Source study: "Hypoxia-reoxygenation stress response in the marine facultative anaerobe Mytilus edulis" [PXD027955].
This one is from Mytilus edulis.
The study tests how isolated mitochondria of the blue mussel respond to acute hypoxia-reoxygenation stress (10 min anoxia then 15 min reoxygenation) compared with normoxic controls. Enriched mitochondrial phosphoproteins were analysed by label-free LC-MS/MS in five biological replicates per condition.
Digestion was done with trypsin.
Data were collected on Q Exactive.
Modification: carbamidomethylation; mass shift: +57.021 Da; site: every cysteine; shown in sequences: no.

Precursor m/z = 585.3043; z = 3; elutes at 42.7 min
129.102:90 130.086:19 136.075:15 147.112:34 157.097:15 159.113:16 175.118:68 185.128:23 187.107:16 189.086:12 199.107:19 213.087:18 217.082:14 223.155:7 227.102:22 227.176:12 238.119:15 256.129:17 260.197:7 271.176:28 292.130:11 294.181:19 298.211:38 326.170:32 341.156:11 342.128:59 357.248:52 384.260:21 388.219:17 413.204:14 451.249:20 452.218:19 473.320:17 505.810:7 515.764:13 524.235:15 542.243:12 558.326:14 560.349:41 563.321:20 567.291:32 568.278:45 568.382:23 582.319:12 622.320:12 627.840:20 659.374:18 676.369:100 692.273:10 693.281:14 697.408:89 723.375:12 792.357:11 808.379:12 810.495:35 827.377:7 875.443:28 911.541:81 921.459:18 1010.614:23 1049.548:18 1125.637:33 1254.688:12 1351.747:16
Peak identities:
175.118  y1
473.320  y4
560.349  y5
697.408  y6
810.495  y7
911.541  y8
1010.614  y9
505.810  y9²⁺
1125.637  y10
563.321  y10²⁺
1254.688  y11
627.840  y11²⁺
1351.747  y12
676.369  y12²⁺
187.107  b2
256.129  b3-H2O
159.113  a2
342.128  int PED
542.243  int PEDVT
Top hit: VSSEPEDVTIHSGLKR (confidence 0.99)
PTMs: none
Mass error: -5.4 ppm
Explained intensity: 43%
Source protein: oxoglutarate dehydrogenase (succinyl-transferring) (MEDL_47223, A0A8S3TLU8)
Protein's organism: Mytilus edulis
Neutral mass: 1752.891 Da